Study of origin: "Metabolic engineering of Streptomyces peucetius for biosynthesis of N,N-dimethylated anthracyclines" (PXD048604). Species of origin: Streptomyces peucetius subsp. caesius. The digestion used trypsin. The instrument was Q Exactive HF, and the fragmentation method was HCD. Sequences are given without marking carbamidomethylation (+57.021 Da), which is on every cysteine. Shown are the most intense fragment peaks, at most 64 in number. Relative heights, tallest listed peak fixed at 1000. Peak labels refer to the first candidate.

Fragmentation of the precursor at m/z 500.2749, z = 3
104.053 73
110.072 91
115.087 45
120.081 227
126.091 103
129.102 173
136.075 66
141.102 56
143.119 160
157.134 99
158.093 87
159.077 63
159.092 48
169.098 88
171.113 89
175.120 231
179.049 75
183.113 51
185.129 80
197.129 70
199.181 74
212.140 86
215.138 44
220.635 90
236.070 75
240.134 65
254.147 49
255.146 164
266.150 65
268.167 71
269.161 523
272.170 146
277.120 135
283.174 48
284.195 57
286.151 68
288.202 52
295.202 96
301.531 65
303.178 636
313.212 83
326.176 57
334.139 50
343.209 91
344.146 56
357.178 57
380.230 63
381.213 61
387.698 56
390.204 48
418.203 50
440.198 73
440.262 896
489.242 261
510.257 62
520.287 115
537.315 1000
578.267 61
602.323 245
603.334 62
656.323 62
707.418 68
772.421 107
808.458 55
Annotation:
175.12: y1 +R
272.17: y2 +P
343.21: y3 +A
440.26: y4 +P
220.64: y4++
537.32: y5 +P
269.16: y5++
707.42: y7 +GL
808.46: y8 +T
171.11: b2 +LG
578.27: b5 +MFE
158.09: y1-NH3
255.15: y2-NH3
326.18: y3-NH3
520.29: y5-NH3
143.12: a2
141.10: int PA-CO
159.08: int TG
169.10: int PA
197.13: int LT-H2O
215.14: int LT
266.15: int PPA
268.17: int GLP
277.12: int FE
390.20: int FEL
104.05: immonium M
120.08: immonium F
Ranking:
#1 LGMFELTGLPPAPR - 0.99
Modifications: none | Precursor error: +1.0 ppm | Matched intensity: 57% | From protein: Chaperone protein DnaK (dnaK, A0ABY6IGM5) | Location: 430-443 | Protein's organism: Streptomyces peucetius | Stretches of unproven order: L1-G2, M3-E5, G8-L9